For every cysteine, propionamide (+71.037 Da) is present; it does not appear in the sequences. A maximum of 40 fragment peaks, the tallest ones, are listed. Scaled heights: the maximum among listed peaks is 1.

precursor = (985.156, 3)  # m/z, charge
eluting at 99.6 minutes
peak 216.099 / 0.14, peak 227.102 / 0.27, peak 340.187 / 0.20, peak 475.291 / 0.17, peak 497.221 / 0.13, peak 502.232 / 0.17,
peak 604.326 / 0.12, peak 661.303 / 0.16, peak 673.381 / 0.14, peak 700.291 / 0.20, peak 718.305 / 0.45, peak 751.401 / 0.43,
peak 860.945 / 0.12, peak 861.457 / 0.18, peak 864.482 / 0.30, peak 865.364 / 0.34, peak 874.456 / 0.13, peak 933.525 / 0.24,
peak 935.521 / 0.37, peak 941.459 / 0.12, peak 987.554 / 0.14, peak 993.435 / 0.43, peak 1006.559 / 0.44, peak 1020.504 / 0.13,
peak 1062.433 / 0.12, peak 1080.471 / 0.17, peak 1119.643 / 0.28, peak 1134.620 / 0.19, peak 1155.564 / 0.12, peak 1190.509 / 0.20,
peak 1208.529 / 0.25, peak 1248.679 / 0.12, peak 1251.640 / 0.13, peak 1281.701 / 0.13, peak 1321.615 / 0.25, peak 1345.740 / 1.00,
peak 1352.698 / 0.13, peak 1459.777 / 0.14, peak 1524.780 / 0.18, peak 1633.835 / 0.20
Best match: unknown
Measured neutral mass: 2952.446 Da

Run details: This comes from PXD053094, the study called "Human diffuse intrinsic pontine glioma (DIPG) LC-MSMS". The sample derives from Homo sapiens. The sample: material: anti-Flag immunoprecipitate from whole-cell lysate; extract: Flag affinity pull-down, SDS-PAGE gel bands. Enzyme used for proteolysis: trypsin. Spectra were acquired by HCD fragmentation; the instrument was Q Exactive HF.